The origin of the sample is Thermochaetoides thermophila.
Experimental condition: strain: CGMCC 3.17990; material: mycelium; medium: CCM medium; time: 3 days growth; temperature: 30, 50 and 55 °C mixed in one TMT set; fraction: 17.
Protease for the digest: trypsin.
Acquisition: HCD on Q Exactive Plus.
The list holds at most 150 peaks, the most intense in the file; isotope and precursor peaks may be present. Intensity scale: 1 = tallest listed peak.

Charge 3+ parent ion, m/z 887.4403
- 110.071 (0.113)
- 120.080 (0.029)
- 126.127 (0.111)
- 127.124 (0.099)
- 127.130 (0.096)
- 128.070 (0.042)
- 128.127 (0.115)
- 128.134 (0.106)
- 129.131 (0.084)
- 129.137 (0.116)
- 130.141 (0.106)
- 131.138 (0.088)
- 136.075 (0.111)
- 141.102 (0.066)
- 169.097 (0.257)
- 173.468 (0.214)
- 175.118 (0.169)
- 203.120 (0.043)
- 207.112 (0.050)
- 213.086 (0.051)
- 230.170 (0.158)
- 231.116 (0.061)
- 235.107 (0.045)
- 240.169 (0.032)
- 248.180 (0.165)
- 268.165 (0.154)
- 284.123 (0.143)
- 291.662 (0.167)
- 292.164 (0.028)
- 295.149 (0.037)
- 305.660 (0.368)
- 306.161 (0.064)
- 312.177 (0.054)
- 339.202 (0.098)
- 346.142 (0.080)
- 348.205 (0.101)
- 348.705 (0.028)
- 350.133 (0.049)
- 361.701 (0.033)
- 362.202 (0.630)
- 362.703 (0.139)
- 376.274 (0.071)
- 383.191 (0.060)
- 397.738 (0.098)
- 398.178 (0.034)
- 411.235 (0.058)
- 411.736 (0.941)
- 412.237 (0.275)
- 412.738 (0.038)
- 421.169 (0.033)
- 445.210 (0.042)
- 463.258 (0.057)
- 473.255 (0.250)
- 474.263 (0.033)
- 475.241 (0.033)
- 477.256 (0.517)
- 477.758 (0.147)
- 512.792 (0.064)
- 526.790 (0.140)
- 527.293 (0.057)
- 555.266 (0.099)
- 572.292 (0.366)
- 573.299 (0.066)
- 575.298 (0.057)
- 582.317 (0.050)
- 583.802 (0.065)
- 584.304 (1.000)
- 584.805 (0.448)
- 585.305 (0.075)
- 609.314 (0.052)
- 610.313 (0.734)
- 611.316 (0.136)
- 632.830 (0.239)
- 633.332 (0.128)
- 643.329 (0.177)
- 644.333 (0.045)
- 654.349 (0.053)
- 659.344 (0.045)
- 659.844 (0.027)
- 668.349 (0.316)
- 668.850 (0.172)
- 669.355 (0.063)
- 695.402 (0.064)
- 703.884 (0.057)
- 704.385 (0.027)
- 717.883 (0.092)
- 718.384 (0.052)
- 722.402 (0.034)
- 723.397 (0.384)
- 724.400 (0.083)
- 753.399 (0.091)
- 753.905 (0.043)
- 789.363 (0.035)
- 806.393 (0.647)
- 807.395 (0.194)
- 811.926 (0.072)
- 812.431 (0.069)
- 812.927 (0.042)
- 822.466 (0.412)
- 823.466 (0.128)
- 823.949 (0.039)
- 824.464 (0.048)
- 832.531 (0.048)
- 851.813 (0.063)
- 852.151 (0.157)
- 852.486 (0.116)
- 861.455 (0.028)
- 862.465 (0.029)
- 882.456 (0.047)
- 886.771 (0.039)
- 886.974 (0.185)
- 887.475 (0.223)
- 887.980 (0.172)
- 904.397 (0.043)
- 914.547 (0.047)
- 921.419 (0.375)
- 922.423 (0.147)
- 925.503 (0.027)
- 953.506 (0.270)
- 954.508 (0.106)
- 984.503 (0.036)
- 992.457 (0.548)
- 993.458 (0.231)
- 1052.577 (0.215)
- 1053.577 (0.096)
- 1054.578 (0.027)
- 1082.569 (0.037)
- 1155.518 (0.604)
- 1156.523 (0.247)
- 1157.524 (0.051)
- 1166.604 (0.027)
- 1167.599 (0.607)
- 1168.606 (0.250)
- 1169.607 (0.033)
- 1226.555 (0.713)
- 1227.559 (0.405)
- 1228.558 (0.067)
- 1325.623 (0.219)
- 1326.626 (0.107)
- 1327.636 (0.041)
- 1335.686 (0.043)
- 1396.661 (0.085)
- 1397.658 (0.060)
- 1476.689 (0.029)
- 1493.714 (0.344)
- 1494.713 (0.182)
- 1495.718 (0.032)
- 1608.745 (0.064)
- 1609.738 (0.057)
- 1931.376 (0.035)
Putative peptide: (+229.16)-QDHIVMVDPAVAYADYAPYHR
Est. probability: 99%
Next best: none found
Mods: a TMT 6/10/11-plex tag on the N-terminus; Molecular formula: C118[13C]4H179N30[15N]O34S; Mass error: -2.5 ppm; Matched intensity: 86%; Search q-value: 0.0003; Protein: Probable alpha/beta-glucosidase agdC (CTHT_0050770, G0SD45); Measured neutral mass: 2659.299 Da
Identified fragments:
- immonium H, 110.071
- tag reporter, 126.127
- tag reporter, 127.124
- tag reporter, 127.130
- tag reporter, 128.127
- tag reporter, 128.134
- tag reporter, 129.131
- tag reporter, 129.137
- tag reporter, 130.141
- tag reporter, 131.138
- immonium Y, 136.075
- int(PA-28), 141.102
- int(PA), 169.097
- y1, 175.118
- int(VM-28), 203.120
- int(AY-28), 207.112
- int(DP), 213.086
- intact tag, 230.170
- int(VM), 231.116
- int(AY), 235.107
- int(PAV), 268.165
- int(DPA), 284.123
- y2-17, 295.149
- b3(2+), 305.660
- b3(2+) isotope, 306.161
- y2, 312.177
- int(PAVA), 339.202
- int(MVD), 346.142
- int(YAD), 350.133
- b4(2+), 362.202
- b4(2+) isotope, 362.703
- int(VDPA), 383.191
- int(PYH), 398.178
- b5(2+), 411.736
- b5(2+) isotope, 412.237
- b5(2+) 2nd isotope, 412.738
- int(AYAD), 421.169
- int(VMVD), 445.210
- b2, 473.255
- y3, 475.241
- b6(2+), 477.256
- b6(2+) isotope, 477.758
- b7(2+), 526.790
- b7(2+) isotope, 527.293
- y4-17, 555.266
- y4, 572.292
- int(PAVAYA), 573.299
- b8-18(2+), 575.298
- a3, 582.317
- b8(2+), 584.304
- b8(2+) isotope, 584.805
- b8(2+) 2nd isotope, 585.305
- b3, 610.313
- b3 isotope, 611.316
- b9(2+), 632.830
- b9(2+) isotope, 633.332
- y5, 643.329
- y5 isotope, 644.333
- b10-18(2+), 659.344
- b10-18(2+) isotope, 659.844
- b10(2+), 668.349
- b10(2+) isotope, 668.850
- b10(2+) 2nd isotope, 669.355
- a4, 695.402
- b11(2+), 717.883
- b11(2+) isotope, 718.384
- b4, 723.397
- b4 isotope, 724.400
- b12(2+), 753.399
- b12(2+) isotope, 753.905
- y6-17, 789.363
- y6, 806.393
- y6 isotope, 807.395
- b5, 822.466
- b5 isotope, 823.466
- b5 2nd isotope, 824.464
- y7-17, 904.397
- y7, 921.419
- y7 isotope, 922.423
- b6, 953.506
- b6 isotope, 954.508
- y8, 992.457
- y8 isotope, 993.458
- b7, 1052.577
- b7 isotope, 1053.577
- b7 2nd isotope, 1054.578
- y9, 1155.518
- y9 isotope, 1156.523
- y9 2nd isotope, 1157.524
- b8, 1167.599
- b8 isotope, 1168.606
- b8 2nd isotope, 1169.607
- y10, 1226.555
- y10 isotope, 1227.559
- y10 2nd isotope, 1228.558
- y11, 1325.623
- y11 isotope, 1326.626
- y11 2nd isotope, 1327.636
- b10, 1335.686
- y12, 1396.661
- y12 isotope, 1397.658
- y13-17, 1476.689
- y13, 1493.714
- y13 isotope, 1494.713
- y13 2nd isotope, 1495.718
- y14, 1608.745
- y14 isotope, 1609.738